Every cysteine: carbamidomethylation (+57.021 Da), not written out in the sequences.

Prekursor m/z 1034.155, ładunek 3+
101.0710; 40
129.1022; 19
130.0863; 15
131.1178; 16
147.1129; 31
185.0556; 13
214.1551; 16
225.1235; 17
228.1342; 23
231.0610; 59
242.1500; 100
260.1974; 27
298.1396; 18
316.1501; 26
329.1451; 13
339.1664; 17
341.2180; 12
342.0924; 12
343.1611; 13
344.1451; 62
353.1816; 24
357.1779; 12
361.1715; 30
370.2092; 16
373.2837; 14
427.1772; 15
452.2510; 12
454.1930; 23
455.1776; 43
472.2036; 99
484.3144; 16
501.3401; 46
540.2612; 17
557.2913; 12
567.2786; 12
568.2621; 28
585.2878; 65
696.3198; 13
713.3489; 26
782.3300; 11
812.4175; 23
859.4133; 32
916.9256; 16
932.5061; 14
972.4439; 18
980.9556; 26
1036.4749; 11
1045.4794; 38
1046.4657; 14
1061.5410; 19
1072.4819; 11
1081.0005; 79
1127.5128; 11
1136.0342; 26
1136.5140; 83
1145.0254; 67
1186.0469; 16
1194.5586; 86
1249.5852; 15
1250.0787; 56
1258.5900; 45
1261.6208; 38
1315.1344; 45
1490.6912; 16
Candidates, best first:
1) N(+0.98)DLQLQVQAEQDNLNDAEERCDQLIK, very high, 98%
Formula: C126H206N38O51S; Calculated mass: 3099.4415 Da; Matched intensity: 87%; Bond coverage: 19 of 25; Source protein: Myosin-6 (Myh6, Q02566); Taxon: Mus musculus; Measured neutral mass: 3099.443 Da
Matched peaks:
101.0710; 40 (imm Q)
129.1022; 19 (y1-H2O)
130.0863; 15 (y1-NH3)
131.1178; 16 (unknown)
147.1129; 31 (y1)
185.0556; 13 (unknown)
214.1551; 16 (int LQ-CO)
225.1235; 17 (unknown)
228.1342; 23 (int QV)
231.0610; 59 (b2)
242.1500; 100 (int LQ)
260.1974; 27 (y2)
298.1396; 18 (unknown)
316.1501; 26 (a3)
329.1451; 13 (int QAE)
339.1664; 17 (unknown)
341.2180; 12 (int LQV)
342.0924; 12 (unknown)
343.1611; 13 (int DNL)
344.1451; 62 (b3)
353.1816; 24 (unknown)
357.1779; 12 (int DLQ)
361.1715; 30 (unknown)
370.2092; 16 (int QLQ)
373.2837; 14 (y3)
427.1772; 15 (unknown)
452.2510; 12 (unknown)
454.1930; 23 (b4-H2O)
455.1776; 43 (b4-NH3)
472.2036; 99 (b4)
484.3144; 16 (y4-NH3)
501.3401; 46 (y4)
540.2612; 17 (unknown)
557.2913; 12 (a5)
567.2786; 12 (b5-H2O)
568.2621; 28 (b5-NH3)
585.2878; 65 (b5)
696.3198; 13 (b6-NH3)
713.3489; 26 (b6)
782.3300; 11 (unknown)
812.4175; 23 (b7)
859.4133; 32 (y14^2+)
916.9256; 16 (y15^2+)
932.5061; 14 (y7)
972.4439; 18 (y16-NH3^2+)
980.9556; 26 (y16^2+)
1036.4749; 11 (y17-H2O^2+)
1045.4794; 38 (y17^2+)
1046.4657; 14 (unknown)
1061.5410; 19 (y8)
1072.4819; 11 (y18-NH3^2+)
1081.0005; 79 (y18^2+)
1127.5128; 11 (unknown)
1136.0342; 26 (unknown)
1136.5140; 83 (y19-NH3^2+)
1145.0254; 67 (y19^2+)
1186.0469; 16 (y20-NH3^2+)
1194.5586; 86 (y20^2+)
1249.5852; 15 (y21-H2O^2+)
1250.0787; 56 (y21-NH3^2+)
1258.5900; 45 (y21^2+)
1261.6208; 38 (y10)
1315.1344; 45 (y22^2+)
1490.6912; 16 (y12)

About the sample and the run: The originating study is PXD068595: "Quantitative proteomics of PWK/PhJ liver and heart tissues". The sample derives from Mus musculus. Recorded for this sample: strain: PWK/PhJ; material: heart. For digestion, trypsin was used. Mass spectrometer Orbitrap Exploris 480, fragmentation HCD.